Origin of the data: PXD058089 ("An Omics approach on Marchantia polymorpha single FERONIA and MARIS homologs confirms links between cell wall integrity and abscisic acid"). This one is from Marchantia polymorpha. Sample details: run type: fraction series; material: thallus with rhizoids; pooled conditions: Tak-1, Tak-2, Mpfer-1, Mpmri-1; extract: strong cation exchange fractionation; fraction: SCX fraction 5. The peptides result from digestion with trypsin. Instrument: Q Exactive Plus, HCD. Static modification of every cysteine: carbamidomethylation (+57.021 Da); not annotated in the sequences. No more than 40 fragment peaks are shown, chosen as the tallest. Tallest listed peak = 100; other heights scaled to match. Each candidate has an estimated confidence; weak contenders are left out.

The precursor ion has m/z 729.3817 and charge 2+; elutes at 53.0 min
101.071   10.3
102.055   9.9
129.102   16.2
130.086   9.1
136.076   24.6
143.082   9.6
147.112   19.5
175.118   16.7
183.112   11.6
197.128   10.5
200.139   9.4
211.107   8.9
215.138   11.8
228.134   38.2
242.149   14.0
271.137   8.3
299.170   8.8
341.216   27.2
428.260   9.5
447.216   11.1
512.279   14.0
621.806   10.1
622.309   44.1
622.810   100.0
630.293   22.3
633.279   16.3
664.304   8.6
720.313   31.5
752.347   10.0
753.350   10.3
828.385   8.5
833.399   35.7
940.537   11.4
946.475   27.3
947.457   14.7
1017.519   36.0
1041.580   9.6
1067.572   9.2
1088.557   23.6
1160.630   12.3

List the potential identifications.
AAVQAAILSGEGNEK (confidence 0.99)

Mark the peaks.
101.071 Q immonium, 102.055 E immonium, 129.102 y1-H2O, 130.086 y1-NH3, 143.082 b2, 147.112 y1, 242.149 b3, 271.137 int(QAA), 299.170 int(AVQ), 447.216 y4, 512.279 b6, 633.279 y6, 720.313 y7, 833.399 y8, 946.475 y9, 1017.519 y10, 1088.557 y11

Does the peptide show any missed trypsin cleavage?
It has none.

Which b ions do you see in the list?
b2, b3 and b6.